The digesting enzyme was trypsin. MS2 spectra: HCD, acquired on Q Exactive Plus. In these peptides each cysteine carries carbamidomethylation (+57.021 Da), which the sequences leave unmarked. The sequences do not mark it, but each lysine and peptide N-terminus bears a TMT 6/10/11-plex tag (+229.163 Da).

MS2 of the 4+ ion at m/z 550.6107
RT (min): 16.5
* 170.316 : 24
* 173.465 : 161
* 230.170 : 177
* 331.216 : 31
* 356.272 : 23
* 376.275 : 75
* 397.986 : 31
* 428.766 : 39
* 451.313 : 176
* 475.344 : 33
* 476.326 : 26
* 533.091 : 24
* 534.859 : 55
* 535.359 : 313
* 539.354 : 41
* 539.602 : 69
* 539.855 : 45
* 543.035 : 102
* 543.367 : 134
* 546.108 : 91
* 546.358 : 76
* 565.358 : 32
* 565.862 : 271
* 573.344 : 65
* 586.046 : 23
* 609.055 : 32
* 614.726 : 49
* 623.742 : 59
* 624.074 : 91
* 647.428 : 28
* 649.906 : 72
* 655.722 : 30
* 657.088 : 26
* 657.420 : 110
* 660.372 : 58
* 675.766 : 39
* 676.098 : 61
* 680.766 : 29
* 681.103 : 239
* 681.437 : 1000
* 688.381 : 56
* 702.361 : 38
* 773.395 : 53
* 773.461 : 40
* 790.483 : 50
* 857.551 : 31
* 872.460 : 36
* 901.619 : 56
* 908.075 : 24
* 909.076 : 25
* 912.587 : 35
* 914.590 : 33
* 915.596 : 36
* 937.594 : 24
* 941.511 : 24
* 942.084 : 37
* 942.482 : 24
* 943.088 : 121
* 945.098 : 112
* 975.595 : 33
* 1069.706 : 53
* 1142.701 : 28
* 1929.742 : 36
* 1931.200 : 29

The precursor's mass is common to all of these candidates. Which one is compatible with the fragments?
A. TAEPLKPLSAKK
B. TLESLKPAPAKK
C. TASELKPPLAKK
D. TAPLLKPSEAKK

Result: B, TLESLKPAPAKK. Matching the b and y ions to the spectrum gives 4 for A, 16 for B, 4 for C and 4 for D.

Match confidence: high, 99%
Labelled peaks: 230.170 whole tag | 331.216 b1 | 376.275 y1 | 451.313 y4++ | 476.326 y7+++ | 535.359 y6++ | 543.035 y9+++ | 543.367 y9+++ M+1 | 546.108 parent-H2O++++ | 546.358 parent-NH3++++ | 565.862 b6++ | 573.344 b3 | 586.046 y10+++ | 623.742 y11+++ | 624.074 y11+++ M+1 | 649.906 b8++ | 660.372 b4 | 773.461 b5 | 901.619 y4 | 912.587 b11++ | 1069.706 y6